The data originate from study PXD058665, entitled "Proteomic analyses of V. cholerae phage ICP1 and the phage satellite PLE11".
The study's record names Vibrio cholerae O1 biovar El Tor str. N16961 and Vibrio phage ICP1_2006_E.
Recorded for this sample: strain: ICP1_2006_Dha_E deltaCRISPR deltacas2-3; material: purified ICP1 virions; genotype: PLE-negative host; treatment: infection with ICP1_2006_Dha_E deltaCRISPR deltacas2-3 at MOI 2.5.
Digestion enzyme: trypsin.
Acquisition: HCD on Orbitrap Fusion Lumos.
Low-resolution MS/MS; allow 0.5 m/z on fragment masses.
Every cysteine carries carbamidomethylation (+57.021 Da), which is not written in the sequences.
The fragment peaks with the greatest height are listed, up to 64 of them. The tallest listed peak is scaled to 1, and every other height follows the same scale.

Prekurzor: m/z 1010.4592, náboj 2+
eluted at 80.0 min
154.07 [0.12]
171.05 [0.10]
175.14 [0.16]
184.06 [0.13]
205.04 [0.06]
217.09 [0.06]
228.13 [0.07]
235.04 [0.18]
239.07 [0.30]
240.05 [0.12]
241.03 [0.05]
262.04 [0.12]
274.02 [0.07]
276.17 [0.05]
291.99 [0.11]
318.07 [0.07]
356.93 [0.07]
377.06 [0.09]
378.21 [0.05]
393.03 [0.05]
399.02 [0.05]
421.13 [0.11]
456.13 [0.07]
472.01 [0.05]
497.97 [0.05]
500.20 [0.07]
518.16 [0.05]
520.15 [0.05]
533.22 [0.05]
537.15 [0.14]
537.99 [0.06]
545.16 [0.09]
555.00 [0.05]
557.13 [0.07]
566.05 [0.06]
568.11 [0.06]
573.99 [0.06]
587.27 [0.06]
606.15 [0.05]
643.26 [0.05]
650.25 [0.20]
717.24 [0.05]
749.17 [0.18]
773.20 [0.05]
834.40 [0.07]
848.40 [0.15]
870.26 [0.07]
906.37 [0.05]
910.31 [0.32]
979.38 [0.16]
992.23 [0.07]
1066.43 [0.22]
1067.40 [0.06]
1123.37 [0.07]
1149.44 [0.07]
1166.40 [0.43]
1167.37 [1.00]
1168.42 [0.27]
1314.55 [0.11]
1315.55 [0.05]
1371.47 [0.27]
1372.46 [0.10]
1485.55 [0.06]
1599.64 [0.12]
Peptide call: SM(ox)GENNGFTSMVVLCTTR
Probability correct: 99%
Alternatives: none close
Mods: oxidation on M2 | Calculated mass: 2018.8860 Da | Precursor mass error: +8.8 ppm | Observed mass: 2018.904 Da | Order not shown by the fragments: S1-M2
Identified fragments: 175.14 is y1; 217.09 is b2-H2O; 235.04 is b2; 274.02 is b3-H2O; 276.17 is y2; 291.99 is b3; 377.06 is y3; 393.03 is a4; 421.13 is b4; 518.16 is b5-NH3; 520.15 is y4-NH3; 537.15 is y4; 537.99 is y4 iso1; 650.25 is y5; 749.17 is y6; 848.40 is y7; 979.38 is y8; 1066.43 is y9; 1067.40 is y9 iso1; 1149.44 is y10-H2O; 1167.37 is y10; 1168.42 is y10 iso1; 1314.55 is y11; 1315.55 is y11 iso1; 1371.47 is y12; 1372.46 is y12 iso1; 1485.55 is y13; 1599.64 is y14